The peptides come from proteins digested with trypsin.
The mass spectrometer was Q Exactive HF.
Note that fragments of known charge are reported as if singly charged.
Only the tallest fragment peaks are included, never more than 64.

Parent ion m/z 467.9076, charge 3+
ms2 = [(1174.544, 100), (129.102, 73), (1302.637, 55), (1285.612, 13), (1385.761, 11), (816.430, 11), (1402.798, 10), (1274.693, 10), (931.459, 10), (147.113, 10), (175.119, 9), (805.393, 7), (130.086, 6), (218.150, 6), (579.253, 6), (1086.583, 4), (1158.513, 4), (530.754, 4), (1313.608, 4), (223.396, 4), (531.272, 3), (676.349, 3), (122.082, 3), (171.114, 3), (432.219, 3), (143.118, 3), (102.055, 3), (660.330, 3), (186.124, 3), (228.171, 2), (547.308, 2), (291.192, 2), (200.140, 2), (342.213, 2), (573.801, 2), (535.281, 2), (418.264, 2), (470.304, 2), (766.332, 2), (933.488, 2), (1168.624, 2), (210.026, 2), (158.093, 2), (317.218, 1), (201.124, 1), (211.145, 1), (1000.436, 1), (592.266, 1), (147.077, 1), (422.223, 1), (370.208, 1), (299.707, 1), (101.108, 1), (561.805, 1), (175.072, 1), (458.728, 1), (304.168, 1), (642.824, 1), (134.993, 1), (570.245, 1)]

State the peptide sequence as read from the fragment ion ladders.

Precursor m/z 467.9076 at 3+ works out to 1400.701 Da neutral mass.

The y ladder begins at 19.018 (water plus a proton) and is read from the C-terminus:
y1 175.119: +156.101 = R
y3 432.219: +257.100 = a gap (could be A + W, or C(+57.02) + P, or E + Q, in either order)
y5 660.330: +228.111 = a gap (could be D + L/I, or E + V, or M + P, in either order)
y6 816.430: +156.100 = R
y7 931.459: +115.029 = D
y9 1174.544: +243.085 = a gap (could be D + Q, or E + N, or G + W, in either order)
y10 1302.637: +128.093 = K
Subtracting the last y ion from MH+: 99.07 = V

Beginning at a proton (1.007), read the b ions from the N-terminus:
b2 228.171: +227.164 = a gap (could be K + V, in either order)
b3 342.213: +114.042 = N

The complement of y 931.459 lies 129.04 from b 342.213: E

That gives VKNEDR<228.111><257.100>R; these steps do not settle the rest.

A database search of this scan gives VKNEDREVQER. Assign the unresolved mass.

228.111 Da is EV, whose residues add up to 228.111.
257.100 Da is QE, whose residues add up to 257.101.
The whole peptide comes to 1400.701 Da, against 1400.701 measured.

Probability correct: 99%
Peak identities: y9 1174.544; y10 1302.637; y10-NH3 1285.612; y6 816.430; y7 931.459; y1 175.119; y8++ 530.754; y3 432.219; imm E 102.055; y5 660.330; b2 228.171; b3 342.213; y1-NH3 158.093; b2-NH3 211.145; imm K 101.108; y10-H2O++ 642.824